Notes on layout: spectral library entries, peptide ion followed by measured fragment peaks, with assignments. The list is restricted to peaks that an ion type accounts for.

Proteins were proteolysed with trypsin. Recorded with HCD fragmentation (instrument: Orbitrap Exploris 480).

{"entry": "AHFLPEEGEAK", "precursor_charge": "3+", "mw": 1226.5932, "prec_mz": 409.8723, "peakList": {"102.055": [67, "E immonium"], "110.071": [42, "H immonium"], "129.102": [82, "y1-H2O"], "130.087": [39, "y1-NH3"], "147.113": [66, "y1"], "200.140": [40, "y2-H2O"], "209.103": [30, "b2"], "218.150": [40, "y2"], "330.165": [50, "y3-NH3"], "356.172": [100, "b3"], "404.216": [40, "y4"], "469.256": [96, "b4"], "533.256": [27, "y5"]}}
Confidence: very strong, 99%

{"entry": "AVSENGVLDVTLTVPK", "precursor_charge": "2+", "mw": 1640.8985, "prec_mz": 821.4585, "peakList": {"143.118": [55, "a2"], "147.113": [21, "y1"], "171.113": [37, "b2"], "244.165": [71, "y2"], "541.225": [21, "b6-NH3"], "658.419": [17, "y6"], "872.512": [43, "y8"], "985.592": [100, "y9"], "1141.682": [34, "y11"], "1255.723": [28, "y12"], "1471.807": [20, "y14"]}}
Confidence: very strong, 99%

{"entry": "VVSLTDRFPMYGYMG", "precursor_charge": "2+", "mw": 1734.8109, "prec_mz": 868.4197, "peakList": {"104.053": [38, "M immonium"], "136.076": [100, "Y immonium"], "171.149": [39, "a2"], "199.144": [24, "b2"], "207.080": [44, "y2"], "818.322": [12, "y7"], "890.508": [12, "a8"], "918.505": [26, "b8"], "1146.600": [29, "b10"], "1309.662": [23, "b11"], "1337.571": [13, "y11"], "1366.682": [54, "b12"], "1529.744": [36, "b13"], "1537.687": [27, "y13"]}}
Confidence: strong, 90%

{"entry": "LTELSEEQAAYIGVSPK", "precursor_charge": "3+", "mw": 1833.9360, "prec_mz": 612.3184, "peakList": {"101.071": [9, "Q immonium"], "102.055": [12, "E immonium"], "129.102": [17, "y1-H2O"], "130.086": [8, "y1-NH3"], "136.076": [100, "Y immonium"], "147.113": [23, "y1"], "157.097": [8, "y3-H2O 2+"], "187.144": [7, "a2"], "215.138": [9, "b2"], "244.165": [11, "y2"], "331.195": [12, "y3"], "487.287": [27, "y5"], "600.371": [18, "y6"], "763.436": [25, "y7"], "802.402": [9, "y15-NH3 2+"], "834.471": [25, "y8"], "905.508": [12, "y9"]}}
Confidence: very strong, 99%